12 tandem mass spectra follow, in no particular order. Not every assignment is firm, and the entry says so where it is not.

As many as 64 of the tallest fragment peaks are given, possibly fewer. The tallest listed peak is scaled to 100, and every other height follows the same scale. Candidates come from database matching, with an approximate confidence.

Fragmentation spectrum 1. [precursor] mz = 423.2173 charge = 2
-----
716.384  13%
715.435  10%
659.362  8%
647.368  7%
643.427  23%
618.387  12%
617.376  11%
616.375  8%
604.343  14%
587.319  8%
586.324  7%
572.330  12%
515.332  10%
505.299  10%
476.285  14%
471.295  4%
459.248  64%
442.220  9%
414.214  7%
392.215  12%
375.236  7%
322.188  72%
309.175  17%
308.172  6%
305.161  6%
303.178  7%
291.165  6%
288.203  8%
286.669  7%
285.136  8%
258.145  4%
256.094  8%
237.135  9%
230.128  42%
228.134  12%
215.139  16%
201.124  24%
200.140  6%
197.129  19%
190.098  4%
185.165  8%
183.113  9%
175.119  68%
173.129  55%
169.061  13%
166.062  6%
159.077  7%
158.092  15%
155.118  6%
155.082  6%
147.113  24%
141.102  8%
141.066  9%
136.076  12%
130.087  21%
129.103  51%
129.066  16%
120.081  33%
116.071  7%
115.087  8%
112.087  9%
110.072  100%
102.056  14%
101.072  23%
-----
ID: EGSLHFR [high, 99%]
Organism: Neurospora crassa; Neutral mass: 844.420 Da
What each peak is:
mz,ion
110.072,imm(H)
322.188,y2+
175.119,y1+
459.248,y3+
173.129,int. SL-CO
120.081,imm(F)
201.124,int. SL
158.092,y1-NH3+
102.056,a1+
716.384,y6+
169.061,b2-H2O+
572.330,y4+
183.113,int. SL-H2O
442.220,y3-NH3+
112.087,imm(R-NH3)
659.362,y5+
256.094,b3-H2O+
285.136,int. HF
286.669,y4++
159.077,a2+
414.214,precursor-H2O++
305.161,y2-NH3+
258.145,int. GSL

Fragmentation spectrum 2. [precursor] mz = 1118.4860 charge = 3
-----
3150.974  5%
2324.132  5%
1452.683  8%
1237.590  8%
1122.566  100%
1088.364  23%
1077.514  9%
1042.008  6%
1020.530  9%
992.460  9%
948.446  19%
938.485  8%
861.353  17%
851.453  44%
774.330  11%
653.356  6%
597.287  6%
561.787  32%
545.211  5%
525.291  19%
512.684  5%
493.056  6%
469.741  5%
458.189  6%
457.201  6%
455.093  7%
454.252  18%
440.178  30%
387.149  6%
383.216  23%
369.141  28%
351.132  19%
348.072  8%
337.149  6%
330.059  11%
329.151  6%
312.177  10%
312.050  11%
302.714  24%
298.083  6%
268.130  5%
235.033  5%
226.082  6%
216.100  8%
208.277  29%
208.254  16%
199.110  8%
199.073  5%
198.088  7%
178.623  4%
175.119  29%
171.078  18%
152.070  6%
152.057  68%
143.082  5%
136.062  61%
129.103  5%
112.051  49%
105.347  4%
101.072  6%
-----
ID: QSSTASDESVEAVS[Phospho]PTSSAGGTDPSSPTQAAAHR [low, 60%]; alternatively QSSTASDES[Phospho]VEAVSPTSSAGGTDPSSPTQAAAHR [very low, 25%]; alternatively QSSTAS[Phospho]DESVEAVSPTSSAGGTDPSSPTQAAAHR [very low, 5%]
Organism: Neurospora crassa; Neutral mass: 3352.436 Da
What each peak is, taking the likeliest candidate:
mz,ion
1122.566,y11+
851.453,y8+
561.787,y11++
175.119,y1+
383.216,y3+
948.446,y20++
525.291,y5+
454.252,y4+
312.177,y2+
199.110,int. PT
938.485,y9+
1237.590,y12+
1452.683,y15+
216.100,b2+
198.088,b2-H2O+
653.356,y6+
101.072,a1+
458.189,b5-NH3+
387.149,b4-NH3+
457.201,b5-H2O+
469.741,y9++
545.211,b6-NH3+
143.082,int. AA
199.073,b2-NH3+

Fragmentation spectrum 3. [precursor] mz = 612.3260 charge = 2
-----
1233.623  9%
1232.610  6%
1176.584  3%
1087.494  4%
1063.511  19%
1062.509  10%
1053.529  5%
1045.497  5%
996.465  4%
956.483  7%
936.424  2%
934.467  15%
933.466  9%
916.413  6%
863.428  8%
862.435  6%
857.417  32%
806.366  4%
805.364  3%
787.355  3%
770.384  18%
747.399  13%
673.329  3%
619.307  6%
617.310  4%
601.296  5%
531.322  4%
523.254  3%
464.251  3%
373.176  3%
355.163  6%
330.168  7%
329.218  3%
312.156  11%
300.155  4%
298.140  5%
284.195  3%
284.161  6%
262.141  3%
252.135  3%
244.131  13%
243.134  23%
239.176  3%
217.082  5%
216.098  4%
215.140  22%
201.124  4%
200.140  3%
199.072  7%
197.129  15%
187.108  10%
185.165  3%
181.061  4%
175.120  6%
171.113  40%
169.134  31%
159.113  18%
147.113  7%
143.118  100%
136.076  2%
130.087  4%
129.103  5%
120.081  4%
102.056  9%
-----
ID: AVPVSPSYFTR [high, 99%]
Organism: Neurospora crassa; Neutral mass: 1222.637 Da
What each peak is:
mz,ion
143.118,a2+
171.113,b2+
857.417,y7+
770.384,y6+
956.483,y8+
284.161,int. PVS
175.120,y1+
1053.529,y9+
120.081,imm(F)
673.329,y5+
136.076,imm(Y)

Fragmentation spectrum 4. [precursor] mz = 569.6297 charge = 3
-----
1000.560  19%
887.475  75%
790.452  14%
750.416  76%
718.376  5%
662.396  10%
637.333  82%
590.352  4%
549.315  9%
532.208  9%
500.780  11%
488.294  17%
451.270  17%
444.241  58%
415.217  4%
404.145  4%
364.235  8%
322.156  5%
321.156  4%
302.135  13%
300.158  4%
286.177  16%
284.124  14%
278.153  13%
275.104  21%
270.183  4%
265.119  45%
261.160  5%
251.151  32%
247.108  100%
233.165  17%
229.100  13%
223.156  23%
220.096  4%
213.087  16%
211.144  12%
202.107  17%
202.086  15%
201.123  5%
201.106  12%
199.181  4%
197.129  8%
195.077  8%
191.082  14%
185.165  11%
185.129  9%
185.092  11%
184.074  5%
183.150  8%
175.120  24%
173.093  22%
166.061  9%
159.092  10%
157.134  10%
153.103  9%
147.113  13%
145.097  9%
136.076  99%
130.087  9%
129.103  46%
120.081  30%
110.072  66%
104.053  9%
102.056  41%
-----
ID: EYETALIHLGELYR [fairly high, 90%]
Organism: Neurospora crassa; Neutral mass: 1705.867 Da
What each peak is:
mz,ion
136.076,imm(Y)
637.333,y5+
750.416,y6+
887.475,y7+
110.072,imm(H)
444.241,y7++
265.119,a2+
102.056,a1+
251.151,int. IH
175.120,y1+
223.156,int. IH-CO
173.093,int. TA
275.104,b2-H2O+
1000.560,y8+
451.270,y3+
286.177,int. TAL
284.124,int. ETA-H2O
302.135,int. ETA
500.780,y8++
157.134,int. AL-CO
185.129,int. AL
145.097,int. TA-CO
364.235,int. LIH
415.217,int. ETAL
404.145,b3-H2O+
300.158,int. LGE
321.156,y2-NH3+

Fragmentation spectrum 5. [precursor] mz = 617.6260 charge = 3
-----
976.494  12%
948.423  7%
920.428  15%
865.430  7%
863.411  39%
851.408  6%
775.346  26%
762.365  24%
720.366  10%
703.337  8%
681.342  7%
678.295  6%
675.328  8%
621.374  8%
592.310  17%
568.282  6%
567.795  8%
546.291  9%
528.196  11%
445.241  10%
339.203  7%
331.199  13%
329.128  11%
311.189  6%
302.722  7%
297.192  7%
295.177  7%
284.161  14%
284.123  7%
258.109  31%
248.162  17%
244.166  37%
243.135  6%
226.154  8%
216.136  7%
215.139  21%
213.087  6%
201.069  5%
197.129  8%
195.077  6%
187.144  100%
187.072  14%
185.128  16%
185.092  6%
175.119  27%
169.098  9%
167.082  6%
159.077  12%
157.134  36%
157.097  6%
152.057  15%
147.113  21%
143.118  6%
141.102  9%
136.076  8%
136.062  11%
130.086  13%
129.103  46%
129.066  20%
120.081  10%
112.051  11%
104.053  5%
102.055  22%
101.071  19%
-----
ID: AIAKAS[Phospho]PPM[Oxidation]LPADEDTK [fairly high, 90%]
Organism: Neurospora crassa; Neutral mass: 1849.856 Da
What each peak is:
mz,ion
129.103,y1-H2O+
157.134,a2+
775.346,y7+
102.055,imm(E)
147.113,y1+
248.162,y2+
185.128,b2+
130.086,y1-NH3+
621.374,b7-H3PO4+
678.295,y6+
311.189,b7-H3PO4++
104.053,imm(M)

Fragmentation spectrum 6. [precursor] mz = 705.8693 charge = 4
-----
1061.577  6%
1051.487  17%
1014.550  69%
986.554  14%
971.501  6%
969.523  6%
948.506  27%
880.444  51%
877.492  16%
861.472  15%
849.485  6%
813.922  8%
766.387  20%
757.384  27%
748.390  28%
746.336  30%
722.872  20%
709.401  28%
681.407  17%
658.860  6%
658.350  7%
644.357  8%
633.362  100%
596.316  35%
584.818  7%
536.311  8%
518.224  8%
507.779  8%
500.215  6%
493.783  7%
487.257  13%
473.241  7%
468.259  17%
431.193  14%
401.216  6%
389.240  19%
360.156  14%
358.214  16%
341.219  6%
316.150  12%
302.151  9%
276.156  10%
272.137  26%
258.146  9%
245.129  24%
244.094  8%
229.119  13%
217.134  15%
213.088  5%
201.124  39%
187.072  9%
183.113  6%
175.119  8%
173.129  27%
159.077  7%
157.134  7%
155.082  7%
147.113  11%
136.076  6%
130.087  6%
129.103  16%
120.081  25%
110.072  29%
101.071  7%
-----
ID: RDPVQIPAHPGFESLDLSIDPFLEK [high, 99%]
Organism: Neurospora crassa; Neutral mass: 2819.448 Da
What each peak is:
mz,ion
633.362,y5+
1014.550,b9+
880.444,b16++
201.124,int. SL
596.316,b5+
110.072,imm(H)
748.390,y6+
709.401,b6+
757.384,b14-H2O++
948.506,y8+
173.129,int. SL-CO
272.137,b2+
120.081,imm(F)
245.129,int. PF
722.872,b13++
766.387,b14++
389.240,y3+
681.407,a6+
468.259,b4+
358.214,int. PFL
877.492,b8+
129.103,y1-H2O+
217.134,int. PF-CO
861.472,y7+
360.156,int. DPF
431.193,int. PGFE
986.554,a9+
487.257,int. PFLE
229.119,int. LD
316.150,int. SLD
147.113,y1+
276.156,y2+
258.146,y2-H2O+
302.151,int. PGF
507.779,b9++
536.311,y4+
813.922,b15-H2O++
518.224,int. PGFES
658.350,b12++
473.241,int. IDPF
584.818,b11++
101.071,imm(Q)
155.082,int. PG
971.501,b18-H2O++
341.219,int. VQI
130.087,y1-NH3+
183.113,int. SL-H2O
213.088,int. DP

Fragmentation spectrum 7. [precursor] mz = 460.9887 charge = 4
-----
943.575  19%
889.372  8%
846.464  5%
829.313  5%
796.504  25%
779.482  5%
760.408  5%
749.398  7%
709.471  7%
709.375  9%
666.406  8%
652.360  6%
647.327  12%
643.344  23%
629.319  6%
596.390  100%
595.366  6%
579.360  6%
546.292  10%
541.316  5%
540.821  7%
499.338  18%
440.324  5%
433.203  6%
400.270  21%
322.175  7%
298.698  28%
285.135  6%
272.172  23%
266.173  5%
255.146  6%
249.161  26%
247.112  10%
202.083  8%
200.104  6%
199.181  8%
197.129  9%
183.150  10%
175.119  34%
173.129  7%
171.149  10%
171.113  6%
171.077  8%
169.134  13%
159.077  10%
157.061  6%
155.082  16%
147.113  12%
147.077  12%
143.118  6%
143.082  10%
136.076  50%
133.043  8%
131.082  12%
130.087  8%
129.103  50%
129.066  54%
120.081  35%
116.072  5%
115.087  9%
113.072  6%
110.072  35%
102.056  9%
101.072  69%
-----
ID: GAASSNTGDHFSIPVKPR [high, 99%]
Organism: Neurospora crassa; Neutral mass: 1839.926 Da
What each peak is:
mz,ion
596.390,y5+
101.072,a2+
129.066,b2+
110.072,imm(H)
120.081,imm(F)
175.119,y1+
298.698,y5++
796.504,y7+
272.172,y2+
400.270,y3+
943.575,y8+
499.338,y4+
169.134,int. PV-CO
131.082,int. AS-CO
143.082,int. AA
159.077,int. AS
197.129,int. PV
115.087,int. AA-CO
202.083,int. SN
709.471,y6+
540.821,y9++
285.135,int. HF
200.104,b3+
255.146,y2-NH3+
579.360,y5-NH3+
266.173,y7+++
779.482,y7-NH3+

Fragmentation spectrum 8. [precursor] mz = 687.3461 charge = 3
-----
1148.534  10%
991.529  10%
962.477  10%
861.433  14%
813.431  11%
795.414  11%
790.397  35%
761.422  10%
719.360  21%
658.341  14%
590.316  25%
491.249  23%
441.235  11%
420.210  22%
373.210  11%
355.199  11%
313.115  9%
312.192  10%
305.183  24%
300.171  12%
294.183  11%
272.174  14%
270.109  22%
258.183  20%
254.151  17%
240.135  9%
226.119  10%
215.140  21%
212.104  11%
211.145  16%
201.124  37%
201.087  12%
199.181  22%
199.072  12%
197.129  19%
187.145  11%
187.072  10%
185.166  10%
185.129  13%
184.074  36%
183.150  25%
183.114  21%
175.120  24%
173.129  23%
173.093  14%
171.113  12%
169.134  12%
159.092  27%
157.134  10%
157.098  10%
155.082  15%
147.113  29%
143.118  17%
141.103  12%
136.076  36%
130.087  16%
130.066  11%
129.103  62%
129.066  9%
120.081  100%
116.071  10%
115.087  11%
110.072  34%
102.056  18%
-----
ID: LSATPITEVADTAAEVADSAK [fairly high, 90%]
Organism: Neurospora crassa; Neutral mass: 2059.016 Da
What each peak is:
mz,ion
129.103,y1-H2O+
201.124,b2+
790.397,y8+
147.113,y1+
590.316,y6+
305.183,y3+
173.129,a2+
491.249,y5+
420.210,y4+
719.360,y7+
183.114,b2-H2O+
102.056,imm(E)
254.151,b3-H2O+
130.087,y1-NH3+
861.433,y9+
294.183,int. TPI-H2O
355.199,b4-H2O+
813.431,b8+
441.235,int. PITE
373.210,b4+
962.477,y10+
312.192,int. TPI

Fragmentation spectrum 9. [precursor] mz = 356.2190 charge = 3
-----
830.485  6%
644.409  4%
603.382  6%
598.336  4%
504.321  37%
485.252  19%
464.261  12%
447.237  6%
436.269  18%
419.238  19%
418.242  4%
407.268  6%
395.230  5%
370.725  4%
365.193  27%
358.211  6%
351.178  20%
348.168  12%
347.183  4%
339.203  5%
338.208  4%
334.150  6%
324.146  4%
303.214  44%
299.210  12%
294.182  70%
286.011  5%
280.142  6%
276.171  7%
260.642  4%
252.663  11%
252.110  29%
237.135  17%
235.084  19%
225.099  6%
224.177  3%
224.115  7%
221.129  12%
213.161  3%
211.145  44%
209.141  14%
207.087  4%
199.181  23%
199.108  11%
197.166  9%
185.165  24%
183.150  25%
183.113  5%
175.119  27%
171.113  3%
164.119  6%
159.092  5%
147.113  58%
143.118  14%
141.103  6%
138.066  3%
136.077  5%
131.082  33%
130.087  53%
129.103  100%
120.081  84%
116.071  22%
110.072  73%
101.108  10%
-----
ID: VLNHVPLFK [high, 99%]
Organism: Neurospora crassa; Neutral mass: 1065.635 Da
What each peak is:
mz,ion
129.103,y1-H2O+
120.081,imm(F)
110.072,imm(H)
294.182,y2+
147.113,y1+
130.087,y1-NH3+
211.145,int. PL
504.321,y4+
252.110,int. NH
365.193,int. LNH
183.150,int. PL-CO
185.165,a2+
351.178,int. NHV
419.238,y7-NH3++
436.269,a4+
237.135,int. HV
209.141,int. HV-CO
464.261,b4+
299.210,a3+
252.663,y4++
101.108,imm(K)
224.115,int. NH-CO
276.171,y2-H2O+
358.211,int. PLF
407.268,y3+
447.237,b4-NH3+
603.382,y5+
370.725,y6++
213.161,b2+

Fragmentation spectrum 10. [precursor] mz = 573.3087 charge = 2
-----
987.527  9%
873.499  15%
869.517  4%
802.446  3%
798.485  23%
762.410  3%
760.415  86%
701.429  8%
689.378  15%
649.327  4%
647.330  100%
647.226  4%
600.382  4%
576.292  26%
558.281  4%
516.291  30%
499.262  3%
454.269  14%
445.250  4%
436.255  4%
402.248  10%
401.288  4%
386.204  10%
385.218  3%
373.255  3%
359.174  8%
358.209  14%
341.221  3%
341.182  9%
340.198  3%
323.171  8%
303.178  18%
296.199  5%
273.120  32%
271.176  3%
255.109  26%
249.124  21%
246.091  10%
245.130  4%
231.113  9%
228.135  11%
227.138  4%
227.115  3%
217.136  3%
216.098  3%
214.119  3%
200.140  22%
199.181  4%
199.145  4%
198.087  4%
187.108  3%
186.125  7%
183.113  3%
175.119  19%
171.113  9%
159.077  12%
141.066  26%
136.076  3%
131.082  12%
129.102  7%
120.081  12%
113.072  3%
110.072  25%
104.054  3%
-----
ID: GTNLLMNVGRA [high, 99%]
Organism: Neurospora crassa; Neutral mass: 1144.603 Da
What each peak is:
mz,ion
647.330,y6+
760.415,y7+
273.120,b3+
516.291,y5+
255.109,b3-H2O+
141.066,b2-H2O+
200.140,int. NL-CO
303.178,y3+
873.499,y8+
358.209,a4+
159.077,b2+
131.082,a2+
228.135,int. NL
246.091,int. MN
402.248,y4+
386.204,b4+
359.174,int. LMN
186.125,int. NV-CO
245.130,int. LM
198.087,int. TN-H2O
104.054,imm(M)
385.218,y4-NH3+
341.221,int. NLL
499.262,y5-NH3+
214.119,int. NV
216.098,int. TN
217.136,int. LM-CO

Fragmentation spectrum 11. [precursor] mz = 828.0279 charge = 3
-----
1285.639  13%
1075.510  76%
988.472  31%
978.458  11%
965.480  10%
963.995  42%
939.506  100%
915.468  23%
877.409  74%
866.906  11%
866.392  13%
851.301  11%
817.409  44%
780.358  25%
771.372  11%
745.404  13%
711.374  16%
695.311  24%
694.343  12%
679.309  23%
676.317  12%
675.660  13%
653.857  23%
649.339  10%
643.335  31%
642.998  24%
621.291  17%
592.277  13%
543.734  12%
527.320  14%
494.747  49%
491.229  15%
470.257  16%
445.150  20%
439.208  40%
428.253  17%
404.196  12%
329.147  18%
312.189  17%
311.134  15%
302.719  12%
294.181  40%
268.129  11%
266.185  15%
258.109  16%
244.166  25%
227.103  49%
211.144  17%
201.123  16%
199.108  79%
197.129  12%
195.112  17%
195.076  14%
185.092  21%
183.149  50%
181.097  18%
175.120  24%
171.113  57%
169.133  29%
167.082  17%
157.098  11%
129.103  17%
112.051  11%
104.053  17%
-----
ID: QEAPS[Phospho]PTSSMTPLPTPTSTSC[Carbamidomethyl]PK [low, 50%]; alternatively QEAPSPTSSMT[Phospho]PLPTPTSTSC[Carbamidomethyl]PK [very low, 15%]; alternatively QEAPSPTS[Phospho]SMTPLPTPTSTSC[Carbamidomethyl]PK [very low, 10%]; alternatively QEAPSPTSS[Phospho]MTPLPTPTSTSC[Carbamidomethyl]PK [very low, 10%]
Neutral mass: 2481.062 Da
What each peak is, taking the likeliest candidate:
mz,ion
1075.510,y10+
877.409,y8+
439.208,y8++
244.166,y2+
780.358,y7+
679.309,y6+
329.147,b3+
104.053,imm(M)
129.103,y1-H2O+
258.109,b2+
311.134,b3-H2O+
491.229,y4+
592.277,y5+
1285.639,y12+
404.196,y3+
978.458,y9+

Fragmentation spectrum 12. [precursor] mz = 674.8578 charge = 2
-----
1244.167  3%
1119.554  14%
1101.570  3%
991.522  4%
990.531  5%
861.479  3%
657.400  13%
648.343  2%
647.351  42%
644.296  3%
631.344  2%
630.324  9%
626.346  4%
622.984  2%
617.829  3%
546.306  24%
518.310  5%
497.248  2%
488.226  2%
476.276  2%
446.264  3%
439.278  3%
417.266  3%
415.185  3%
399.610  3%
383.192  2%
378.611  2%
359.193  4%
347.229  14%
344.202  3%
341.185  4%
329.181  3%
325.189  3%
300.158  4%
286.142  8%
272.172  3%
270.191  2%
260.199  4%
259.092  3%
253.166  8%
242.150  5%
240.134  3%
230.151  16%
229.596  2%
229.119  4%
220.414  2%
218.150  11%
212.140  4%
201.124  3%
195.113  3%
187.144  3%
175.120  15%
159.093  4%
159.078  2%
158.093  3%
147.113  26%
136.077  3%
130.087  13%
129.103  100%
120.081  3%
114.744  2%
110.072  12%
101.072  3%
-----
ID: TKEEWKAESLK [high, 99%]
Organism: Neurospora crassa; Neutral mass: 1347.701 Da
What each peak is:
mz,ion
129.103,y1-H2O+
147.113,y1+
230.151,b2+
1119.554,y9+
347.229,y3+
130.087,y1-NH3+
657.400,y6-H2O+
990.531,y8+
212.140,b2-H2O+
159.093,imm(W)
341.185,b3-H2O+
359.193,b3+
260.199,y2+
1101.570,y9-H2O+
861.479,y7+
329.181,int. KAE
476.276,y4+
488.226,b4+

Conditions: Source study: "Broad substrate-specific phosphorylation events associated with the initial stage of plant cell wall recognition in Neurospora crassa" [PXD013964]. The analysed material came from Neurospora crassa. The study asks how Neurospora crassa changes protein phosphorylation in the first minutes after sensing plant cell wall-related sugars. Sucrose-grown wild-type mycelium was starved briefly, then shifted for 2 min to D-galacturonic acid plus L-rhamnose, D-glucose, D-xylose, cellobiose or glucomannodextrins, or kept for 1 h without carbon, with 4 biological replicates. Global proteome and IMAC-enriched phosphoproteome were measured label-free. The digestion used trypsin. Acquisition instrument: Q Exactive.